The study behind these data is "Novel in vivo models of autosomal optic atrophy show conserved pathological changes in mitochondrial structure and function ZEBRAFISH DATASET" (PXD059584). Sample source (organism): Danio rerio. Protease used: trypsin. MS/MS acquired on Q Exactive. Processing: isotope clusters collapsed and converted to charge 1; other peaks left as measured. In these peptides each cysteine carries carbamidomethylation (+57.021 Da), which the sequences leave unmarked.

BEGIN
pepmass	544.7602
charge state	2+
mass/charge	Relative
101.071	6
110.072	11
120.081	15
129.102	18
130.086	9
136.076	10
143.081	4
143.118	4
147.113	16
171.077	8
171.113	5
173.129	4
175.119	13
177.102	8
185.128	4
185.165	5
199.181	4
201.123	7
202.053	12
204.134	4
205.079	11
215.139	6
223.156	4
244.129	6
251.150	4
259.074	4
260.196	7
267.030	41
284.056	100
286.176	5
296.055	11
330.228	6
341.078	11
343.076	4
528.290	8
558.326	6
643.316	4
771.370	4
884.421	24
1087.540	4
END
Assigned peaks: 175.119 = y1 +R; 528.290 = y6; 643.316 = y7 +D; 771.370 = y9 +GA; 884.421 = y10 +P(ox); 177.102 = a2; 120.081 = immonium F
ID: GFP(ox)GADGAAGPR
Confidence in the match: about even, 40%